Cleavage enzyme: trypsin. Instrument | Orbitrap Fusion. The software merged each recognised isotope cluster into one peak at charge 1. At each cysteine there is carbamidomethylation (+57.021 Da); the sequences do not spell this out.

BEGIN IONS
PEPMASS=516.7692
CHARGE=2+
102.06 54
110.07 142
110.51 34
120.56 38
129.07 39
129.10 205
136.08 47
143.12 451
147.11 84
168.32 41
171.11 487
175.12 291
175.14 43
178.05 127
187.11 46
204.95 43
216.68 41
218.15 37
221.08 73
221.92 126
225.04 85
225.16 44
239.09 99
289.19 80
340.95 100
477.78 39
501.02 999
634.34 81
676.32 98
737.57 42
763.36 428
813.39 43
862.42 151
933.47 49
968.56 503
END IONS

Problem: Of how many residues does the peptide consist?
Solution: Peptide length = 11 residues.

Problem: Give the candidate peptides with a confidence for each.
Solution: VAVSSNADAAK
Reliability: 0.99

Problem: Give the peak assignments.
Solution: 171.11 = b2, 143.12 = a2, 763.36 = y8, 129.10 = y1-H2O, 862.42 = y9, 676.32 = y7, 147.11 = y1, 289.19 = y3, 933.47 = y10, 218.15 = y2

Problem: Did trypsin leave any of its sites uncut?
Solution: No missed cleavages.

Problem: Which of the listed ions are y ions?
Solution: y1, y2, y3, y7, y8, y9 and y10.

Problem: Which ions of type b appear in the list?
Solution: b2.